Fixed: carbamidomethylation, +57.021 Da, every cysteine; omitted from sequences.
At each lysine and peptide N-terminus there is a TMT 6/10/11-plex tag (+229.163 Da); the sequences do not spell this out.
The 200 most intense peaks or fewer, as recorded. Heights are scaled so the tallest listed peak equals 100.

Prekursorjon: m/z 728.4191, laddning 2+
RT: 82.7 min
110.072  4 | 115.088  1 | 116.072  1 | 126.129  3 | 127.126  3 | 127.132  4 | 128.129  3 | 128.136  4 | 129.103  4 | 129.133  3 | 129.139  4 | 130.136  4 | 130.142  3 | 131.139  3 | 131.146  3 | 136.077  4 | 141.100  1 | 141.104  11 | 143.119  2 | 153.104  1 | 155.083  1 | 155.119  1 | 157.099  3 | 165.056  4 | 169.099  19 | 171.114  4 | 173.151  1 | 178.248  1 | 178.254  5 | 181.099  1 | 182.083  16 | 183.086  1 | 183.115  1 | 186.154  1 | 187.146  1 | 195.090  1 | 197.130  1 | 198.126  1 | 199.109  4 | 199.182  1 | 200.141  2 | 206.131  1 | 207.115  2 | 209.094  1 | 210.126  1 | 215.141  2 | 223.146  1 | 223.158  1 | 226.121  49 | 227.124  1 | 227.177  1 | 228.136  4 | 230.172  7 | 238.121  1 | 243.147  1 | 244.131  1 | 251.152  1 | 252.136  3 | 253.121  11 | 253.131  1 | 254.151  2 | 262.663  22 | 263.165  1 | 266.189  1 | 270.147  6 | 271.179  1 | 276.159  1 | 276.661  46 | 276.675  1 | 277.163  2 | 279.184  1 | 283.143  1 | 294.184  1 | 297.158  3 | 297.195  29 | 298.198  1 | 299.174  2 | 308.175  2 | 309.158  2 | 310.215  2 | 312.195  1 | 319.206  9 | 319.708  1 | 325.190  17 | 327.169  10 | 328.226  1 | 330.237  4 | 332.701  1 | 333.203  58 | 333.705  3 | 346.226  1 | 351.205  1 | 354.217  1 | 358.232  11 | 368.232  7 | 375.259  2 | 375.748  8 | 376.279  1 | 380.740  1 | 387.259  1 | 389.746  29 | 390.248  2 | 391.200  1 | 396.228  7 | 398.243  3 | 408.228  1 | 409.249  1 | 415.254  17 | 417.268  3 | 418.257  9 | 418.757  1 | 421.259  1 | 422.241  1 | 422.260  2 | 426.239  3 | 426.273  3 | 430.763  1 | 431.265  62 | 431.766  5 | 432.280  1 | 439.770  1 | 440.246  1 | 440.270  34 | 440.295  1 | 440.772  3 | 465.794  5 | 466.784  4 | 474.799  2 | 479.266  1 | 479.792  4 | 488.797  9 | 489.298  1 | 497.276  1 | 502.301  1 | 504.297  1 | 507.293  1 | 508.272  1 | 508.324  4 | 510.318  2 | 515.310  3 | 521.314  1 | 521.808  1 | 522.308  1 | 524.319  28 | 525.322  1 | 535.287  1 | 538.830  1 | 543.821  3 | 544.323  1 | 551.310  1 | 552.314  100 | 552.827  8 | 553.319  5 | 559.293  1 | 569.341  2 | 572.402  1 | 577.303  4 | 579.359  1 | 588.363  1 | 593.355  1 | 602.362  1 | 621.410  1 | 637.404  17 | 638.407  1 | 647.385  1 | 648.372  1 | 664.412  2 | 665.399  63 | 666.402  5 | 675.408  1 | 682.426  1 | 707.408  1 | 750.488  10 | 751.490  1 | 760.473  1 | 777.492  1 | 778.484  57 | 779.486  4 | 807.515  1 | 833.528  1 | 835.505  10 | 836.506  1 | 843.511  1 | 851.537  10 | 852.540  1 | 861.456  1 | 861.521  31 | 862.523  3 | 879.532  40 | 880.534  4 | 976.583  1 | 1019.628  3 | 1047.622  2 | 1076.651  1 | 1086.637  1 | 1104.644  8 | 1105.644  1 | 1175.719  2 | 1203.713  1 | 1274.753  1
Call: QGHLLTPAGVAY
How sure: confident
Calculated mass: 1454.8085 Da
Mass error: +10.4 ppm
Bond coverage: 11 of 11
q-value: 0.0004
Protein's organism: Desulfitobacterium hafniense
Observed mass: 1454.824 Da
Peptide ends: one end was not made by the enzyme
Peak labels:
110.072  imm. H
126.129  tag reporter
127.126  tag reporter
127.132  tag reporter
128.129  tag reporter
128.136  tag reporter
129.103  GV-28 internal
129.133  tag reporter
129.139  tag reporter
130.136  tag reporter
130.142  tag reporter
131.139  tag reporter
131.146  tag reporter
136.077  imm. Y
141.104  PA-28 internal
143.119  VA-28 internal
157.099  GV internal
169.099  PA internal
171.114  VA internal
181.099  TP-18 internal
182.083  y1
183.086  y1 isotope
187.146  LT-28 internal
195.090  GH internal
197.130  LT-18 internal
199.109  TP internal
199.182  LL-28 internal
215.141  LT internal
223.158  HL-28 internal
226.121  PAG internal
227.124  PAG internal isotope
227.177  LL internal
228.136  AGV internal
230.172  tag ion
251.152  HL internal
252.136  TPA-18 internal
253.121  y2
270.147  TPA internal
294.184  LTP-18 internal
299.174  AGVA internal
308.175  GHL internal
310.215  LLT-18 internal
312.195  LTP internal
325.190  PAGV internal
327.169  TPAG internal
328.226  LLT internal
330.237  a1
358.232  b1
387.259  a2
391.200  y4-18
396.228  PAGVA internal
415.254  b2
421.259  GHLL internal
431.265  b6-18^2+
431.766  b6-18^2+ isotope
440.270  b6^2+
440.772  b6^2+ isotope
479.792  b7-18^2+
488.797  b7^2+
489.298  b7^2+ isotope
515.310  b8-18^2+
524.319  b8^2+
535.287  b3-17
543.821  b9-18^2+
544.323  b9-18^2+ isotope
552.314  b3
552.827  b9^2+
553.319  b3 isotope
577.303  y6
593.355  b10-18^2+
602.362  b10^2+
637.404  a4
638.407  a4 isotope
647.385  b4-18
648.372  b4-17
665.399  b4
666.402  b4 isotope
750.488  a5
751.490  a5 isotope
760.473  b5-18
778.484  b5
779.486  b5 isotope
851.537  a6
852.540  a6 isotope
861.521  b6-18
862.523  b6-18 isotope
879.532  b6
880.534  b6 isotope
976.583  b7
1019.628  a8
1047.622  b8
1076.651  a9
1086.637  b9-18
1104.644  b9
1105.644  b9 isotope
1175.719  a10
1203.713  b10
1274.753  b11

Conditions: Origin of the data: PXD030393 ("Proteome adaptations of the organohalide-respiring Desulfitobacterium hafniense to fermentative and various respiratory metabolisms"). The sample comes from Desulfitobacterium hafniense DCB-2. Experimental condition: strain: DCB-2; material: cells; extract: OFF-Gel peptide fraction; fraction: 09. The peptides come from proteins digested with trypsin. Spectra were recorded on Orbitrap Fusion Lumos using HCD fragmentation.